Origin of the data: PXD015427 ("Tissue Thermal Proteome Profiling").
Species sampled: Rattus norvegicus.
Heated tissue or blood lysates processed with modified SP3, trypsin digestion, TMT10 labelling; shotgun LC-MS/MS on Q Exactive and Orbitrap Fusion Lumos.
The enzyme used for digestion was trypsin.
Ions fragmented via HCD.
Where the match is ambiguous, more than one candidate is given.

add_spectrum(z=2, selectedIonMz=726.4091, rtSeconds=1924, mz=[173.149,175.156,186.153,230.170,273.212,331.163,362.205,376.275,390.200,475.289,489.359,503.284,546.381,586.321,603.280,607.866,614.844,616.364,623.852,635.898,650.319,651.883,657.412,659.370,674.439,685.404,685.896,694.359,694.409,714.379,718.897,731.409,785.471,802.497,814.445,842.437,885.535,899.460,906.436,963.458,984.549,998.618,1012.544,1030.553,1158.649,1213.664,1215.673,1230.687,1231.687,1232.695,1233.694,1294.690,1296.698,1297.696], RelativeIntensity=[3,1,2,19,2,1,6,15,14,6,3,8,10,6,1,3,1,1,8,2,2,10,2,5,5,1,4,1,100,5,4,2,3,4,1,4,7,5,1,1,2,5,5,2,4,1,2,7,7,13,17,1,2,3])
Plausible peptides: {"(tmt)-C(cam)LM(ox)QQGIK(tmt)": "high, 99%"}
Modifications: a TMT 6/10/11-plex tag on the N-terminus, carbamidomethylation on C1, oxidation on M3 and a TMT 6/10/11-plex tag on K8
Precursor mass error: -0.4 ppm
Matched intensity: 67%
Protein: FERM domain containing kindlin 3 (Fermt3, B2GVB9)
Residues: 235-242
Protein's organism: Rattus norvegicus
Neutral mass: 1450.804 Da
Order not shown by the fragments: none
Explained peaks:
694.409	precursor-CH4SO^2+
230.170	intact tag
376.275	y1
390.200	b1
546.381	y3
503.284	b2
885.535	y6-CH4SO
362.205	a1
475.289	a2
586.321	b3-CH4SO
899.460	b6-CH4SO
674.439	y4
1012.544	b7-CH4SO
998.618	y7-CH4SO
714.379	b4-CH4SO
842.437	b5-CH4SO
802.497	y5
785.471	y5-NH3
489.359	y2
657.412	y4-NH3
650.319	b3
963.458	b6
906.436	b5